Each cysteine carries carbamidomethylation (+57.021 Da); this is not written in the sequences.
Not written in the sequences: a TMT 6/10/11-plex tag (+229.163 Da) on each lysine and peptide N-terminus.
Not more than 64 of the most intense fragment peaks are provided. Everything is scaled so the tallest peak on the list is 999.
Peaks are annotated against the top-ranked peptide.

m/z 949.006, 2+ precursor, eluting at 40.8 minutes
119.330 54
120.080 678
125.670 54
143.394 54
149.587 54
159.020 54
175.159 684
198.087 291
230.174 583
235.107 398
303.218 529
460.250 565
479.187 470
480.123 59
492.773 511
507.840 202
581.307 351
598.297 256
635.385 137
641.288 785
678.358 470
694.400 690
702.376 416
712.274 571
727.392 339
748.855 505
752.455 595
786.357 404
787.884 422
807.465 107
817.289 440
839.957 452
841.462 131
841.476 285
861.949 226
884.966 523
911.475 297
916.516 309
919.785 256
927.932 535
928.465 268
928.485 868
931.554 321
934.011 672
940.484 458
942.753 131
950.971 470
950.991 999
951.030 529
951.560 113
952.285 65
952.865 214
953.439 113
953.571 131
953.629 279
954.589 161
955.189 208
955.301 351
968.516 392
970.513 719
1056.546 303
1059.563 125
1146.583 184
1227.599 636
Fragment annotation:
120.080  immonium F
303.218  a1
581.307  b3
694.400  b4
702.376  y7
841.462  b5
911.475  y9-NH3
928.485  y9
940.484  precursor-NH3++
1056.546  y10
Best match: TSYLFQPEAGTGQLR
Confidence in the match: very likely
PTMs: only the fixed ones; Molecular formula: C82[13C]4H134N21[15N]O26; Calculated mass: 1895.9944 Da; Explained intensity: 20%; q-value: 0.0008; Residues whose order the peaks leave open: T1-Y3, P7-E8, A9-R15

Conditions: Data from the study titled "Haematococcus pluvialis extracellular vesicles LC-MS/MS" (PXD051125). Sample details: organism: Haematococcus pluvialis; material: extracellular vesicles from culture medium; treatment: high light (350 µmol/m2/s) and sodium acetate (45 mM) stress; extract: exosome protein extraction kit, tryptic peptides; method: TMT labelling, HPLC fractionation, LC-MS/MS. Digested with trypsin.